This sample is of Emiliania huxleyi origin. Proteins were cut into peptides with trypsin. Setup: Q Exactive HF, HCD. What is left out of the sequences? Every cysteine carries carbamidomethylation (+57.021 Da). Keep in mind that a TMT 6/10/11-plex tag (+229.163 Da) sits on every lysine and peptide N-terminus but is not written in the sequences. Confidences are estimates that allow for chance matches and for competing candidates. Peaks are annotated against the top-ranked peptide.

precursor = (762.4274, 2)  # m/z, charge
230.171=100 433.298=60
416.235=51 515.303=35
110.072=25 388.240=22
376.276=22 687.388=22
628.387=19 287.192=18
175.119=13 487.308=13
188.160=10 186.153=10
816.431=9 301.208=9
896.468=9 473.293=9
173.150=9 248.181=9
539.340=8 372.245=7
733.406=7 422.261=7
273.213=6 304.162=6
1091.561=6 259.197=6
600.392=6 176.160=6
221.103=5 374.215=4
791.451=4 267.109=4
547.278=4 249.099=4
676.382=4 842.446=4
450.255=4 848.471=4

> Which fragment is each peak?
376.276 [y1], 433.298 [y2], 676.382 [y5], 733.406 [y6], 896.468 [y7], 287.192 [b1], 416.235 [b2], 515.303 [b3], 628.387 [b4], 791.451 [b5], 848.471 [b6], 1091.561 [b9], 259.197 [a1], 388.240 [a2], 487.308 [a3], 600.392 [a4], 230.171 [cleaved tag]

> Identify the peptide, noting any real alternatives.
GEVLYGGADGK
Probability: 99%

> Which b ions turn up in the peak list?
b1, b2, b3, b4, b5, b6 and b9.

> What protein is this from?
Uncharacterized protein (EHUX00137_LOCUS43558, A0A7S3TSL3), residues 572 to 582; number of other genes with the same peptide: 4.